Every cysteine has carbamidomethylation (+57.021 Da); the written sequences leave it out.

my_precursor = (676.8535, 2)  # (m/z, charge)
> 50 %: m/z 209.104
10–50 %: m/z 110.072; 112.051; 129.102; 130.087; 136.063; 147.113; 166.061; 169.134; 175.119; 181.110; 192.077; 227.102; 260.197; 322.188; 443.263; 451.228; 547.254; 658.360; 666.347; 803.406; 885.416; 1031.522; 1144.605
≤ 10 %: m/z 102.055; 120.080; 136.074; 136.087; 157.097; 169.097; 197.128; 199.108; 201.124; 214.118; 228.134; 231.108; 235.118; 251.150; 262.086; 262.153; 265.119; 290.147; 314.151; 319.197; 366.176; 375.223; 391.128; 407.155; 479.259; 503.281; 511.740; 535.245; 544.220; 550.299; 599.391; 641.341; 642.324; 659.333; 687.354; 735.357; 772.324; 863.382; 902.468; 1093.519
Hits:
- AHLEVHYQDLK, 99%
Modifications: none; Calculated mass: 1351.6884 Da; Precursor error: +3.0 ppm; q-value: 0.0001; Protein match: Nucleoside diphosphate kinase (ndk-1, Q93576); Precursor neutral mass: 1351.692 Da; Residues whose order the peaks leave open: none
Identified fragments:
102.055 immonium E
110.072 immonium H
129.102 y1-H2O
130.087 y1-NH3
136.074 immonium Y
147.113 y1
181.110 a2
209.104 b2
251.150 HL internal
260.197 y2
322.188 b3
366.176 EVH internal
375.223 y3
407.155 YQD internal
451.228 b4
479.259 HLEV internal
503.281 y4
544.220 HYQD internal
547.254 b9(2+)
550.299 b5
641.341 y10(2+)
666.347 y5
687.354 b6
803.406 y6
902.468 y7
1031.522 y8
1093.519 b9
1144.605 y9

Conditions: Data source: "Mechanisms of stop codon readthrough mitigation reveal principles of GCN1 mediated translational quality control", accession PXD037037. Species listed for the study: Caenorhabditis elegans and Homo sapiens. enzyme=trypsin. Spectra from Q Exactive HF, fragmentation method HCD.